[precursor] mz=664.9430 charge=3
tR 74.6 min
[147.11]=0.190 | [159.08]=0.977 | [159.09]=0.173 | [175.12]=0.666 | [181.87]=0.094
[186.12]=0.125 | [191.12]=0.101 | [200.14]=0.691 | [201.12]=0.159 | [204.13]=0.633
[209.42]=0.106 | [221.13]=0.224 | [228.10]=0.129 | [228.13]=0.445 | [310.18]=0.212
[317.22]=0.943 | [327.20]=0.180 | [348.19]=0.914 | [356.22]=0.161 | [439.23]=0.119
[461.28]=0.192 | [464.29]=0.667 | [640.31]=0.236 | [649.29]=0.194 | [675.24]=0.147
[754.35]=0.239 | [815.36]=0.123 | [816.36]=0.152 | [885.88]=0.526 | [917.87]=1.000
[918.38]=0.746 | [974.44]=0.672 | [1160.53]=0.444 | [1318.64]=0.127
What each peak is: 175.12 y1, 439.23 y3, 640.31 y5, 754.35 y6, 974.44 y8, 1160.53 y9, 649.29 y10^2, 917.87 y15^2, 159.08 b2, 885.88 y15-CH4SO^2, 228.10 b3-H2O, 159.09 imm W
Putative peptide: SASSM[Oxidation]SEHWGYNSNTYR
How sure: near certain
Alternative assignments: -
Mods: oxidation on M5; Molecular formula: C83H117N25O31S; Calculated mass: 1991.8068 Da; Share of listed intensity explained: 42%; Neutral mass: 1991.807 Da; Stretches of unproven order: S1-A2, S3-E7, G10-Y11, S13-N14, T15-Y16

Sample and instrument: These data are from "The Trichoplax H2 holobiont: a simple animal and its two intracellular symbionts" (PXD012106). In terms of species, the sample is from Trichoplax sp. H2. Recorded for this sample: material: whole animals. Proteins were proteolysed with trypsin. Acquired on Q Exactive with HCD.